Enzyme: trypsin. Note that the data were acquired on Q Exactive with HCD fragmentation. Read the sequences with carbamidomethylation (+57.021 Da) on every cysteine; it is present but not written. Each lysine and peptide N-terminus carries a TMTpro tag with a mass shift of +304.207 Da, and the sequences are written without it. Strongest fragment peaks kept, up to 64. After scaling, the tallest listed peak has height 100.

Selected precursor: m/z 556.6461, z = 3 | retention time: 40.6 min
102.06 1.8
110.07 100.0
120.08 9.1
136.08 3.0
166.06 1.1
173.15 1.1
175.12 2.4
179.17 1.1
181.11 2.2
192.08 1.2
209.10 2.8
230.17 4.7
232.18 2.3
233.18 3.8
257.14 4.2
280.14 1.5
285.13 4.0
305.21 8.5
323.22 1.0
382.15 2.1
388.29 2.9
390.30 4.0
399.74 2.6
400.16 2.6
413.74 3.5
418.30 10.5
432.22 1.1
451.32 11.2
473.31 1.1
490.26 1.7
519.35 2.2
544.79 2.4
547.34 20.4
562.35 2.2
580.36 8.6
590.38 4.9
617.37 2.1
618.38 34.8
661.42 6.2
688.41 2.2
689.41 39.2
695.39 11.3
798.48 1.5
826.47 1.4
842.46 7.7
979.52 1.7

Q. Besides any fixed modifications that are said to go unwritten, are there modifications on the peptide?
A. Nope.

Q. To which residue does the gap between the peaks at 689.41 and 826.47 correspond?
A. Observed 137.06, residue mass 137.06, matched to histidine (H).

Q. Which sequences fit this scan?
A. LEAAHFDEK [near certain]

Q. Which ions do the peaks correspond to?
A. immonium E at 102.06 | immonium H at 110.07 | immonium F at 120.08 | internal AH-CO at 181.11 | internal AH at 209.10 | internal HF-CO at 257.14 | internal AAH at 280.14 | internal HF at 285.13 | whole tag at 305.21 | a1 at 390.30 | internal HFD at 400.16 | b5^2 at 413.74 | b1 at 418.30 | y1 at 451.32 | y5^2 at 490.26 | a2 at 519.35 | b7^2 at 544.79 | b2 at 547.34 | y2-H2O at 562.35 | y2 at 580.36 | a3 at 590.38 | b3 at 618.38 | a4 at 661.42 | b4 at 689.41 | y3 at 695.39 | a5 at 798.48 | b5 at 826.47 | y4 at 842.46 | y5 at 979.52

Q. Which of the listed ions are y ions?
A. y1, y2, y3, y4 and y5.

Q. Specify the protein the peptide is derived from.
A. Probable ATP-dependent RNA helicase DDX49 (DDX49, Q9Y6V7), residues 399 to 407.

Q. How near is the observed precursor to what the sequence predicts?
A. theoretical_mz=556.6465; error=-0.7 ppm.